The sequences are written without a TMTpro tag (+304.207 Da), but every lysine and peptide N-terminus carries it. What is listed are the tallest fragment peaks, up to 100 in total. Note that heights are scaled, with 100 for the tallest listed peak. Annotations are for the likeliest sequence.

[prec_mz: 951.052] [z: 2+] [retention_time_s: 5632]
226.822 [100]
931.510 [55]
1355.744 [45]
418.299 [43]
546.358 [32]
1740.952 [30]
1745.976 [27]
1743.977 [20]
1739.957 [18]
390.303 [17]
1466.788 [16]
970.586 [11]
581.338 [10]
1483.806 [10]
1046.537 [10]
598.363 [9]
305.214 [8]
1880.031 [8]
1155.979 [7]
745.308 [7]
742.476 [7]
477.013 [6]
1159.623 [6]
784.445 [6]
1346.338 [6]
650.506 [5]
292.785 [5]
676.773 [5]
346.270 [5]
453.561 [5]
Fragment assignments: 305.214 [intact tag], 390.303 [a_1], 418.299 [b_1], 546.358 [b_2], 581.338 [y_6-NH3], 598.363 [y_6], 742.476 [b_4], 784.445 [y_7], 931.510 [y_8], 970.586 [b_6], 1046.537 [y_9], 1159.623 [y_10], 1355.744 [y_12], 1466.788 [y_13-NH3], 1483.806 [y_13]
Candidate sequences: {"LQPVLDFWPLGGVR": 0.99}
Mods: only the fixed ones
Intensity explained: 53%
Bond coverage: 7 of 13

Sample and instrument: Material from Bdellovibrio bacteriovorus HD100 was analysed. Sample conditions: strain: HD100 and K-12 MG1655; material: cell pellet; genotype: wild type; medium: Ca/HEPES buffer. The peptides come from proteins digested with trypsin. Run on Orbitrap Fusion Lumos.